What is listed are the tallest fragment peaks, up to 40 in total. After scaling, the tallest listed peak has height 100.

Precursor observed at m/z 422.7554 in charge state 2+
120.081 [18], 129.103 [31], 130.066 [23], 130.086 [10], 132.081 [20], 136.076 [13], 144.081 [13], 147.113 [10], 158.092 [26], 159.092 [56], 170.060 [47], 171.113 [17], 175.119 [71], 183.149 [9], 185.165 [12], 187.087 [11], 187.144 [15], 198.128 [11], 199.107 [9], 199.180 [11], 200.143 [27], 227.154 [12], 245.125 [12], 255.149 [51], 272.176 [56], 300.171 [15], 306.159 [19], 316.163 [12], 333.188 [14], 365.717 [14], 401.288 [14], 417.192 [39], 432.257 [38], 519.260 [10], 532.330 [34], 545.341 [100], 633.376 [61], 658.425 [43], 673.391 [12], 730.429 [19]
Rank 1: WLLVASR (prob. 0.99)
Mods: none
Molecular formula: C40H65N11O9
Intensity explained: 45%
Bond coverage: 5 of 6
Precursor neutral mass: 843.496 Da
Order not fixed by the main ion series: A5-S6
Ion assignments: 175.12 [y1], 333.19 [y3], 432.26 [y4], 545.34 [y5], 658.43 [y6], 300.17 [b2], 158.09 [y1-NH3], 245.13 [y2-NH3], 316.16 [y3-NH3], 272.18 [a2], 171.11 [internal-VA], 159.09 [imm. W]

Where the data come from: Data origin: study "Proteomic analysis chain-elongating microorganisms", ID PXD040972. Cell pellets lysed by bead beating in TEAB/NaDOC/B-PER, TCA precipitation, reduction, alkylation, trypsin digestion, HLB SPE; nanoLC C18 (EASY-nLC 1200) with Q Exactive Plus Orbitrap, DDA top 10, label-free quantification. Experimental condition: organism: Clostridium kluyveri-dominated enrichment culture; material: cell pellet; medium: mineral medium. For digestion, trypsin was used. Note that fragmentation was by HCD.